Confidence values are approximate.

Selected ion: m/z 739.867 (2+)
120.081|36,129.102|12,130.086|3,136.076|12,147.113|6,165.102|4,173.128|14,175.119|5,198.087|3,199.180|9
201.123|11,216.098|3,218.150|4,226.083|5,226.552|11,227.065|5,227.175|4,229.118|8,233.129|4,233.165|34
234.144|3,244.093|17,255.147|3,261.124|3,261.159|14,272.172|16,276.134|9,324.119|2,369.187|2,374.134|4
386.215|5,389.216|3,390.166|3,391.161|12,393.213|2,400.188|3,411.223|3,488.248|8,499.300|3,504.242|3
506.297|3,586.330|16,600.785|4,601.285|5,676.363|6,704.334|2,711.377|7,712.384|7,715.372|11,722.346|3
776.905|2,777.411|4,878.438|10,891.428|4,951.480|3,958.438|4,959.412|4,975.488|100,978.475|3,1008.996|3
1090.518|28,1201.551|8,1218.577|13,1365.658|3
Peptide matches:
#1 IFQDPYESLNPR (confident, 99%)
Molecular formula: C67H99N17O21
Matched intensity: 74%
Bonds covered: 10 of 11
Precursor neutral mass: 1477.719 Da
Cleavage: one end was not made by the enzyme
Explained peaks: 120.081: imm(F); 136.076: imm(Y); 173.128: SL-28 internal; 175.119: y1; 201.123: SL internal; 216.098: QD-28 internal; 233.129: PY-28 internal; 233.165: a2; 244.093: QD internal; 255.147: y2-17; 261.124: PY internal; 261.159: b2; 272.172: y2; 276.134: FQ internal; 369.187: y3-17; 386.215: y3; 389.216: b3; 390.166: PYE internal; 391.161: FQD internal; 488.248: y8^2+; 499.300: y4; 504.242: b4; 586.330: y5; 600.785: y10-18^2+; 601.285: y10-18^2+ M+1; 715.372: y6; 878.438: y7; 975.488: y8; 1090.518: y9; 1201.551: y10-17; 1218.577: y10

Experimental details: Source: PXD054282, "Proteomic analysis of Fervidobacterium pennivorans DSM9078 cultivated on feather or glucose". The sample originates from Fervidobacterium pennivorans DSM 9078. Conditions of this sample: strain: DSM 9078; genome: CP003260. Enzyme: trypsin. Spectra were acquired on Orbitrap Exploris 480.